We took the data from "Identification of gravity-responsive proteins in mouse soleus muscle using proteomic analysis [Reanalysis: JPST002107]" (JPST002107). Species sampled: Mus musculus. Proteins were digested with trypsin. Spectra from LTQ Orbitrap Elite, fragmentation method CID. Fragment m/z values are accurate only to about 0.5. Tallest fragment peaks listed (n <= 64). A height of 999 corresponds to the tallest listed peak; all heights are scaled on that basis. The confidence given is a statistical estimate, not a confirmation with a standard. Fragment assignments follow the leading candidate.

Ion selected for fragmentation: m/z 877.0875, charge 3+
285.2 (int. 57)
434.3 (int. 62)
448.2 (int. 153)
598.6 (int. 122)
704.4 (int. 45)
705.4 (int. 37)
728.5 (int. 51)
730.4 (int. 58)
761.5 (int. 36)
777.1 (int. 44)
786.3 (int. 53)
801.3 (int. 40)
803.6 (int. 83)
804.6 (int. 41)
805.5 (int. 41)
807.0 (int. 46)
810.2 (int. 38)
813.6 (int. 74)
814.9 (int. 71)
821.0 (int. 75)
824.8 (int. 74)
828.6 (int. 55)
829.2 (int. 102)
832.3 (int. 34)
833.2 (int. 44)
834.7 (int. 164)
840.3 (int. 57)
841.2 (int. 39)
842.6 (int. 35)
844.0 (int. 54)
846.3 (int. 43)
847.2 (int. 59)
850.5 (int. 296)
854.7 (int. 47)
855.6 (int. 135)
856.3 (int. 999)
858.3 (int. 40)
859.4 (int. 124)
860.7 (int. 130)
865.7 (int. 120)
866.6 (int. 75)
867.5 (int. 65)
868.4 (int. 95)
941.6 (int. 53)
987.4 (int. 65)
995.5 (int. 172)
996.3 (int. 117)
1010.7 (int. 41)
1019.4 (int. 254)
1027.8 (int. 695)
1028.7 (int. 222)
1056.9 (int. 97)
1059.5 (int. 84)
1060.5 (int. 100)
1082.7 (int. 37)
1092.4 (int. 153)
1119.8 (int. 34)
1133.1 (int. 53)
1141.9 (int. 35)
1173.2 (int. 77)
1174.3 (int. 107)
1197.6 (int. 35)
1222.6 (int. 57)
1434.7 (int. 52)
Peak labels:
y6: 730.4
y7(2+) +H: 434.3
y8 +K: 995.5
y10(2+) +LS: 598.6
y12(2+) +PD: 704.4
y14(2+) +EY: 850.5
y17(2+) +PQE: 1027.8
y19(2+) +YK: 1173.2
b2 +[Carbamidomethyl]-LN: 285.2
b3 +Y: 448.2
b6 +KPQ: 801.3
b8 +EE: 1059.5
b9 +Y: 1222.6
b11 +PD: 1434.7
b18(2+): 1133.1
Shortlist:
#1 [Carbamidomethyl]-LNYKPQEEYPDLSKHNNHM[Oxidation]AK [70%]
Measured neutral mass: 2628.241 Da